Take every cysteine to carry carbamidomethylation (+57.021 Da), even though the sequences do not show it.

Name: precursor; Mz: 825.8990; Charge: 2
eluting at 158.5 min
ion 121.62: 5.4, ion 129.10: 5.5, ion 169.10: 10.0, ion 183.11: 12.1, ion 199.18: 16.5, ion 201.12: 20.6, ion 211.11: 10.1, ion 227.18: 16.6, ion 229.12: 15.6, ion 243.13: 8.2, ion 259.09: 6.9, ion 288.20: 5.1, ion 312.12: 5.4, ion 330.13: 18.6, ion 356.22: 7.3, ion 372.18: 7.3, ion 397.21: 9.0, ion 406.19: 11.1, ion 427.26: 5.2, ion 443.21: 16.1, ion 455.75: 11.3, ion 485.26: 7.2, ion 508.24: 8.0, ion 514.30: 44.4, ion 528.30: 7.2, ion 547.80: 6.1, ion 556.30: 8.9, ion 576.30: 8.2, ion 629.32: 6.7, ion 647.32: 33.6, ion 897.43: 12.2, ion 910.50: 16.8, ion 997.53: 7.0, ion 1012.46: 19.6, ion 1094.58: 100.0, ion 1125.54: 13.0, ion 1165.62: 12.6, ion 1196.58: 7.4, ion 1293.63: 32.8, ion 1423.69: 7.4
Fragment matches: y13++ 647.32, y13+ 1293.63, a2+ 201.12, y10+ 1012.46, b2+ 229.12, y11+ 1125.54, y9+ 897.43, y4+ 406.19, b2-H2O+ 211.11, internal VEPA 397.21, y6+ 576.30, b5-H2O+ 508.24, y12+ 1196.58
Assignment: EVEPALN[Deamidated]SSFGLGSKD
Posterior probability: 99%
Mods: deamidation on N7
Mass error: +3.0 ppm
Backbone bonds with an ion: 8 of 15
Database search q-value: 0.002
Precursor neutral mass: 1649.783 Da
Order not fixed by the main ion series: E1-V2, S8-F10, G11-L12, G13-D16

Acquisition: Protein cleavage by trypsin. Spectra were recorded on Q Exactive using HCD fragmentation.